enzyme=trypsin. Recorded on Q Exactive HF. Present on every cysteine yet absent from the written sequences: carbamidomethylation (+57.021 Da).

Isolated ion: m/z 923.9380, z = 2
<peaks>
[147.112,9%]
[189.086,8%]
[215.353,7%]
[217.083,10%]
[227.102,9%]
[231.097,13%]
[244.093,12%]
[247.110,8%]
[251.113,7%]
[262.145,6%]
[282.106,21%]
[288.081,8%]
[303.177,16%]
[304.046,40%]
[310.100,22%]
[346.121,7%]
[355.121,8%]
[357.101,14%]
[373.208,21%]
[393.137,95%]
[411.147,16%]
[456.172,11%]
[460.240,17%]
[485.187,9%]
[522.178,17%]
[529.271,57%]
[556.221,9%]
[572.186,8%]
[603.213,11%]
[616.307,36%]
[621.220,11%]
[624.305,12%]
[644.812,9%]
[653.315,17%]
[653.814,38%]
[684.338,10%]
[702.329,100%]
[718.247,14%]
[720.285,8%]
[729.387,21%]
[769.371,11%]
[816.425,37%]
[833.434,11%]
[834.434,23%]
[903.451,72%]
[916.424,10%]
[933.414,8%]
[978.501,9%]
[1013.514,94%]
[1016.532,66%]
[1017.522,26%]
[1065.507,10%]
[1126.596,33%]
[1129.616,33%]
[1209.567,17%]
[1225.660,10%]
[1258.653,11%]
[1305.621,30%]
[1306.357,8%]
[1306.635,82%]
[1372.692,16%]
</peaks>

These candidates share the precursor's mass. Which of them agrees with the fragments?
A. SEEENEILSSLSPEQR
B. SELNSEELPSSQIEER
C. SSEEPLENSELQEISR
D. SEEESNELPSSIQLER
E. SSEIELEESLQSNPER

Which one? A, SEEENEILSSLSPEQR.

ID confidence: 99%
Interpreted peaks:
| m/z | ion |
|---|---|
| 189.086 | a(2) |
| 217.083 | b(2) |
| 303.177 | y(2) |
| 346.121 | b(3) |
| 529.271 | y(4) |
| 572.186 | b(5)-NH3 |
| 616.307 | y(5) |
| 718.247 | b(6) |
| 729.387 | y(6) |
| 816.425 | y(7) |
| 903.451 | y(8) |
| 1016.532 | y(9) |
| 1129.616 | y(10) |
| 1258.653 | y(11) |
| 1372.692 | y(12) |